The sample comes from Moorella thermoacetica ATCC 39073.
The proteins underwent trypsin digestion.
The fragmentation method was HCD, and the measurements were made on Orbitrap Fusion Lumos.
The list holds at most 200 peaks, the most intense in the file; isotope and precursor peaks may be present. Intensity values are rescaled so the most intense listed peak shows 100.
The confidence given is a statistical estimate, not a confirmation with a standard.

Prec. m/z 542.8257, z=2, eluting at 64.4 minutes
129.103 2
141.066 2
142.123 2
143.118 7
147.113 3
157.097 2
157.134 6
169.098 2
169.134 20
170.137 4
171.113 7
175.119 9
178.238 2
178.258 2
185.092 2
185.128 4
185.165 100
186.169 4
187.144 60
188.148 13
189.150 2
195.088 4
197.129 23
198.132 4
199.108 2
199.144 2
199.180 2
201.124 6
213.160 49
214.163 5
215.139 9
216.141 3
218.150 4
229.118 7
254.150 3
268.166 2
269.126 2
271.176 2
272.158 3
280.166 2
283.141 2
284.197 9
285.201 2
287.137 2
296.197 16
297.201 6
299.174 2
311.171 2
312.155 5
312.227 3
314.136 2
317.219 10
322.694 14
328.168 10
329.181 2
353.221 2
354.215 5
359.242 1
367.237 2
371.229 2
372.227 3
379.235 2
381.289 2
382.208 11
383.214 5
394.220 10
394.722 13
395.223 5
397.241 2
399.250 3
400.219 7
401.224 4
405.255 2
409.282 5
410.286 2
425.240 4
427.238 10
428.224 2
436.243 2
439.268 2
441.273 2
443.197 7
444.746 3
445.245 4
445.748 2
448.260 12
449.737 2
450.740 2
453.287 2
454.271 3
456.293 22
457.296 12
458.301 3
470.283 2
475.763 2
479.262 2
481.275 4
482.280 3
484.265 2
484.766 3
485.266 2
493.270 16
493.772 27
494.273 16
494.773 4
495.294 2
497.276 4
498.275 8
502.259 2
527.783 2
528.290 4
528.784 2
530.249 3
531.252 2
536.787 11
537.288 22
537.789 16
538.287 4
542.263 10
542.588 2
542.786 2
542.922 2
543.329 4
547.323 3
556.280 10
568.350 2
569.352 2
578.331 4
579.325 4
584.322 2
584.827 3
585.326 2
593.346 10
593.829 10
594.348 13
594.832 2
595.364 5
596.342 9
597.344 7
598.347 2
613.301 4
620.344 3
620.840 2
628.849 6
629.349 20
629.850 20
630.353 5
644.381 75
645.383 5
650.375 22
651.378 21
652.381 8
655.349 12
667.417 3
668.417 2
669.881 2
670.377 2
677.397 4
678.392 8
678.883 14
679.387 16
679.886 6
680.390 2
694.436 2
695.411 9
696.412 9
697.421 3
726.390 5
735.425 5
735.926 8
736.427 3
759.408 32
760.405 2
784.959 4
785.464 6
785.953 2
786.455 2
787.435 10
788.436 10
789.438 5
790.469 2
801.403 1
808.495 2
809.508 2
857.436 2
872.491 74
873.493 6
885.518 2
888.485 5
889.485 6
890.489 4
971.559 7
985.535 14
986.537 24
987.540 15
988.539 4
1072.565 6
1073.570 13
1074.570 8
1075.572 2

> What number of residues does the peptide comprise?
10 residues.

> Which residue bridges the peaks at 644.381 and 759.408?
The step is 115.027; aspartate (D) has residue mass 115.027 and matches it.

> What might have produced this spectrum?
LVIDPVMVAK [firm]

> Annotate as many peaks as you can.
y1-H2O (129.103), y1 (147.113), a2 (185.165), a2 13C (186.169), y2-NH3 (201.124), b2 (213.160), b2 13C (214.163), y2 (218.150), DPV internal (312.155), y3 (317.219), y6++ (322.694), PVM internal (328.168), VMVA internal (401.224), VIDP internal (425.240), PVMV internal (427.238), b4 (441.273), DPVM internal (443.197), y4 (448.260), PVMVA internal (498.275), y5 (547.323), y6 (644.381), y6 13C (645.383), y7 (759.408), y7 13C (760.405), y8 (872.491), y8 13C (873.493), y9 (971.559)
Apparently also in the isolation window: TLGGAPVVIVALSPTHGHPALR (4+), giving y1 (175.119), b2 (215.139), b3 (272.158), b4 (329.181), y3 (359.242), b5 (400.219), y4 (456.293), b6 (497.276), b7 (596.342), y6 (650.375), b8 (695.411), y7 (787.435), b9 (808.495), y8 (888.485), y9 (985.535), y10 (1072.565)